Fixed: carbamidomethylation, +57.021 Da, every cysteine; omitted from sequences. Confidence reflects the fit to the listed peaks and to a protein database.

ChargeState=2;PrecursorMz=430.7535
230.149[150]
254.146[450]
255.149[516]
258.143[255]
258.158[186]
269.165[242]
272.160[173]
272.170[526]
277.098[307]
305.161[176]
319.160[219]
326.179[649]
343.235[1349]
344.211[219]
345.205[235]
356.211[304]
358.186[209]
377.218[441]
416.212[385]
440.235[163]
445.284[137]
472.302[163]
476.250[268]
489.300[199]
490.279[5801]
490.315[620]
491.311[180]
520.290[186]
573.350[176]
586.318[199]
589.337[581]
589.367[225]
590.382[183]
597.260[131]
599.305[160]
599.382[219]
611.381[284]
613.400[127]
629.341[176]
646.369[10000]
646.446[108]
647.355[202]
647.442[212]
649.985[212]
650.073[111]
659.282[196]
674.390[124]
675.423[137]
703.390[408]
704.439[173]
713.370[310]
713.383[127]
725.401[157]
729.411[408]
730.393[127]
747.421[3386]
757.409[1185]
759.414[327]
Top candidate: LTGVFAPR
Confidence in the match: 85%
Alternative assignments: LTKM[Oxidation]ALAP (prob. 10%)
The fragments do not clearly separate these candidates.
Formula: C40H65N11O10 | Matched intensity: 65% | Bond coverage: 5 of 7 | Order taken from the database: F5-A6, P7-R8
Peak identities, taking the likeliest candidate:
* 272.170 = y2 +PR
* 490.279 = y4 +FA
* 646.369 = y6 +GV
* 747.421 = y7 +T
* 272.160 = b3 +LTG
* 589.337 = b6 +VFA
* 255.149 = y2-NH3
* 326.179 = y3-NH3
* 629.341 = y6-NH3
* 729.411 = y7-H2O
* 730.393 = y7-NH3
* 254.146 = b3-H2O

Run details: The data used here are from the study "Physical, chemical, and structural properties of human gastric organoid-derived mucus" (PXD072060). Species listed for the study: Homo sapiens and Sus scrofa domesticus. Protease: trypsin. MS/MS acquired on Bruker Daltonics timsTOF series.